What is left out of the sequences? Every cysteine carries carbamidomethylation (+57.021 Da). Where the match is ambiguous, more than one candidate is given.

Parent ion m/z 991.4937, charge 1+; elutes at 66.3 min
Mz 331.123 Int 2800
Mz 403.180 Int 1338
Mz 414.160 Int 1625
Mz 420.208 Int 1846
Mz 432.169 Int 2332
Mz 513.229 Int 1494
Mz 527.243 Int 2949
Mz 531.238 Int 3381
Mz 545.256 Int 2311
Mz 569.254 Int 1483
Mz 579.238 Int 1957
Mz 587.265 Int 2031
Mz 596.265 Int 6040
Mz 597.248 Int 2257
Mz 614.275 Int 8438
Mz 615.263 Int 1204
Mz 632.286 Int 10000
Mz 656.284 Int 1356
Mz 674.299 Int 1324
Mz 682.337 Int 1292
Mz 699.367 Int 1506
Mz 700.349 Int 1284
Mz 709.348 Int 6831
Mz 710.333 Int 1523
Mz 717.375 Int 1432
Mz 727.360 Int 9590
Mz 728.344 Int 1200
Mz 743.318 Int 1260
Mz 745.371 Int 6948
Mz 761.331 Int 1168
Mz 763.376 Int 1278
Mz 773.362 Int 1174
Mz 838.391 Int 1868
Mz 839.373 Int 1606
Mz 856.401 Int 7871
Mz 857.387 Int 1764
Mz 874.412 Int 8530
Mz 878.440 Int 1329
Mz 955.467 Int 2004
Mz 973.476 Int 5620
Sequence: SLSDQTLEV
P(correct): 0.99
Modifications: none
Intensity explained: 61%
Bonds covered: 5 of 8
From protein: Centrosomal protein of 41 kDa (CEP41, Q9BYV8)
Protein positions: 75-83
Observed mass: 990.486 Da
Residues whose order the peaks leave open: S1-D4
Annotation:
632.29: b6
727.36: b7-H2O
874.41: b8
614.28: b6-H2O
856.40: b8-H2O
745.37: b7
973.48: precursor-H2O
531.24: b5
331.12: int. SDQ
432.17: int. SDQT
857.39: b8-NH3
513.23: b5-H2O
717.38: a7
403.18: b4
615.26: b6-NH3
728.34: b7-NH3
773.36: y7-H2O

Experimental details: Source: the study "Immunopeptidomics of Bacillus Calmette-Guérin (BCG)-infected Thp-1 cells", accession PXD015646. Sample conditions: organism: Homo sapiens infected with Mycobacterium bovis BCG; strain: THP-1; material: macrophage-like cells (PMA-differentiated); treatment: infection with BCG-GFP; extract: HLA class I-bound peptides (W6/32 immunoprecipitation); fraction: pooled odd HPLC fractions. Digestion protocol: none (no protease). For these measurements the instrument was Orbitrap Fusion Lumos.